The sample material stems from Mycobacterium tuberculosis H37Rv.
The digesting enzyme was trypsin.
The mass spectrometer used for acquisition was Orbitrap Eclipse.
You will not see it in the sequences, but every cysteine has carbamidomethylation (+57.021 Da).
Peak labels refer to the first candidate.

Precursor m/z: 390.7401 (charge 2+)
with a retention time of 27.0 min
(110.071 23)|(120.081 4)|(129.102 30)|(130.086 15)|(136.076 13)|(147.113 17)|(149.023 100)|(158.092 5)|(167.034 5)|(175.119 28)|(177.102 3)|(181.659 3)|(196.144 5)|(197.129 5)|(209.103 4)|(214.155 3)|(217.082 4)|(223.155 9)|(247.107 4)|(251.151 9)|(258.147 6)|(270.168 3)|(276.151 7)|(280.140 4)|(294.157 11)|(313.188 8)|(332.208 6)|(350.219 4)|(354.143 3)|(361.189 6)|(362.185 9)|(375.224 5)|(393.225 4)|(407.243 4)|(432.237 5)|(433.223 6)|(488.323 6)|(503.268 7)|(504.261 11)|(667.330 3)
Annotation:
y1 +K	147.113
y5++	270.168
y1-H2O	129.102
y1-NH3	130.086
b3-NH3	362.185
b4-H2O	432.237
b4-NH3	433.223
b5-H2O	503.268
b5-NH3	504.261
a2	214.155
internal HAA	280.140
internal LHAA	393.225
Imm-H	110.071
Call: QLHAAIK
Estimated confidence: 0.90
Mods: none | Error: +0.4 ppm | Intensity explained: 34% | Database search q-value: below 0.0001 | Protein's organism: Mycobacterium tuberculosis